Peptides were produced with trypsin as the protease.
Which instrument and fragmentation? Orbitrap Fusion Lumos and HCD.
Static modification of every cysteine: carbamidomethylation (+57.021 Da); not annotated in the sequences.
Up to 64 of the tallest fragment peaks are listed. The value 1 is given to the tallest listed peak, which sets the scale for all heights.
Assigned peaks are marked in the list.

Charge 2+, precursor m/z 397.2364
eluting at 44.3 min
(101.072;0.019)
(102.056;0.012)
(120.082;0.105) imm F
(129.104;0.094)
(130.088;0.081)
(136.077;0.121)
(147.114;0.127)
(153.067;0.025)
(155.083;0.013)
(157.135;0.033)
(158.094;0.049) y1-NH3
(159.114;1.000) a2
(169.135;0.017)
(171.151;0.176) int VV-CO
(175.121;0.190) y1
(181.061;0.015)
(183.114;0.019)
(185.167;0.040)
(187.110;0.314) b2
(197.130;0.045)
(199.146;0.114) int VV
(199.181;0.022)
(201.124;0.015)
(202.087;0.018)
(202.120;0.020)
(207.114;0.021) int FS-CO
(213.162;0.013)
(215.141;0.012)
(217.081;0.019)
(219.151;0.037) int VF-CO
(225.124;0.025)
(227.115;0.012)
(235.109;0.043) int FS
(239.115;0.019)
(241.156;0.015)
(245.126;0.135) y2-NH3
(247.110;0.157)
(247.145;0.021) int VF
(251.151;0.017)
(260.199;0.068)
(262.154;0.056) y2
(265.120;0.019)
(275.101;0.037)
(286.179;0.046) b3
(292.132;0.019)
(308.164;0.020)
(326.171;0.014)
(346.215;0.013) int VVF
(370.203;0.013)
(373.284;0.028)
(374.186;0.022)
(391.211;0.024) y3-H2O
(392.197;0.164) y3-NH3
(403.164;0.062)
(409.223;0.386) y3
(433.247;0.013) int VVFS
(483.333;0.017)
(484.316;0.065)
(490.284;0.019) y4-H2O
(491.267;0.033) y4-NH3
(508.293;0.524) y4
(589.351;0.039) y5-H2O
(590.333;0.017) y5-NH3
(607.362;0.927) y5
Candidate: SVVVFSR [firm, 99%]
Mods: none
Molecular formula: C36H60N10O10
Theoretical neutral mass: 792.4494 Da
Precursor mass error: +11.2 ppm
Share of listed intensity explained: 76%
Cleavages seen: 5 of 6
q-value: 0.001
Stretches of unproven order: S1-V2